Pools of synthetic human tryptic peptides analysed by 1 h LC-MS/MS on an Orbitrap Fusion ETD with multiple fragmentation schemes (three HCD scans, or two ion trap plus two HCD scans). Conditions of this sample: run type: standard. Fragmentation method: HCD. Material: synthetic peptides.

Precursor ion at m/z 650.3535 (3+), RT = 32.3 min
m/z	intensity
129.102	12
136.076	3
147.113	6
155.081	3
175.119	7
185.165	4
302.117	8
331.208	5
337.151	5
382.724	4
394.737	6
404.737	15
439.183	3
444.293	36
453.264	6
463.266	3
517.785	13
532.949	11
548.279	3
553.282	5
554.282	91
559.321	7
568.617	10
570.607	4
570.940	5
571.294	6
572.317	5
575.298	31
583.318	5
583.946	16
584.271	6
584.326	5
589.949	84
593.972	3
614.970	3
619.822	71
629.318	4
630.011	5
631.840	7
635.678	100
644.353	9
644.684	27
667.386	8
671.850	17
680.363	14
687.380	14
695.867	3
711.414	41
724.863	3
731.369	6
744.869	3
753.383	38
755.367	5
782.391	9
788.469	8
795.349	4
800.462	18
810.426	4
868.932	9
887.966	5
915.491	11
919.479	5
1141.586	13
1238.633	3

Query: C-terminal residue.
It is arginine (R).

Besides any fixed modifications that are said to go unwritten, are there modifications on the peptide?
The answer is no.

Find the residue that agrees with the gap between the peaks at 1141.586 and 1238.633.
The step is 97.047; proline (P) has residue mass 97.053 and matches it.

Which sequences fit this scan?
- TPREVKPPEDLQDLGVR - firm, 99%

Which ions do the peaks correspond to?
  619.822 y(11)^2
  711.414 b(6)
  753.383 b(13)^2
  444.293 y(4)
  575.298 b(10)^2
  800.462 y(7)
  404.737 b(7)^2
  687.380 y(6)
  517.785 b(9)^2
  1141.586 y(10)
  915.491 y(8)
  644.353 precursor-H2O^3
  631.840 b(11)^2
  175.119 y(1)
  559.321 y(5)
  453.264 b(8)^2
  571.294 y(10)^2
  583.318 b(5)
  887.966 b(16)^2
  331.208 y(3)
  695.867 b(12)^2
  744.869 b(13)-NH3^2
  1238.633 y(11)
  439.183 int(PPED)

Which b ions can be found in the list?
b5, b6, b7, b8, b9, b10, b11, b12, b13 and b16.

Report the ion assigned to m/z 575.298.
That peak, m/z 575.298, is b(10)^2: the first 10 residues (TPREVKPPED), charge 2+.

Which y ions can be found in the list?
y1, y3, y4, y5, y6, y7, y8, y10 and y11.